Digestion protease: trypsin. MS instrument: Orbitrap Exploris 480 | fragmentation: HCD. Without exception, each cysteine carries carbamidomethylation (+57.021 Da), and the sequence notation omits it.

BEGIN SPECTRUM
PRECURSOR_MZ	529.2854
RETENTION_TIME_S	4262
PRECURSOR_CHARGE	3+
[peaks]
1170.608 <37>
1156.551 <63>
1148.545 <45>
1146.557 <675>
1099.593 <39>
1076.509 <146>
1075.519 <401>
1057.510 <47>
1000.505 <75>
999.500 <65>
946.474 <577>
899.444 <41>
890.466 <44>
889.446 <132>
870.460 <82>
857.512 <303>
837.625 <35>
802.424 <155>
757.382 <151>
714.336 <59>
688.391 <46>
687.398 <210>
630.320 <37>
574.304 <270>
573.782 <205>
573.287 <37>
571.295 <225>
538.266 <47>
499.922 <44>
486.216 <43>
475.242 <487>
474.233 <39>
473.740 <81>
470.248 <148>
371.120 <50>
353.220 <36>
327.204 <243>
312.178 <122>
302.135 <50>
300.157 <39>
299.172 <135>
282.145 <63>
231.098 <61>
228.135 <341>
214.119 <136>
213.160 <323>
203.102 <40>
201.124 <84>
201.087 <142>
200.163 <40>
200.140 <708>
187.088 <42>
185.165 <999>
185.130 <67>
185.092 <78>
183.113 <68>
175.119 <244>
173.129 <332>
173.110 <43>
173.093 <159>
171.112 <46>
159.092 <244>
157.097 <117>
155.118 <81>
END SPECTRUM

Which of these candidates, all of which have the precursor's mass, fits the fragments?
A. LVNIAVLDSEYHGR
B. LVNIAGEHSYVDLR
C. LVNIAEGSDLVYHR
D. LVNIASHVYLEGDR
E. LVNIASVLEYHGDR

LVNIAEGSDLVYHR (C). Matches (b and y ions) = 8 for A, 9 for B, 17 for C, 8 for D and 8 for E.

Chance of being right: 99%
Peak annotations:
ion	m/z
int(AE-CO)	173.093
y1	175.119
int(IA)	185.130
a2	185.165
int(NI-CO)	200.140
int(AE)	201.087
b2	213.160
int(VN)	214.119
int(NI)	228.135
int(NIA)	299.172
y2	312.178
b3	327.204
y8++	473.740
y3	475.242
y9++	538.266
y10++	573.782
y4	574.304
y11++	630.320
y5	687.398
y6	802.424
y7	889.446
b9	899.444
y8	946.474
y9-H2O	1057.510
y9	1075.519
y10	1146.557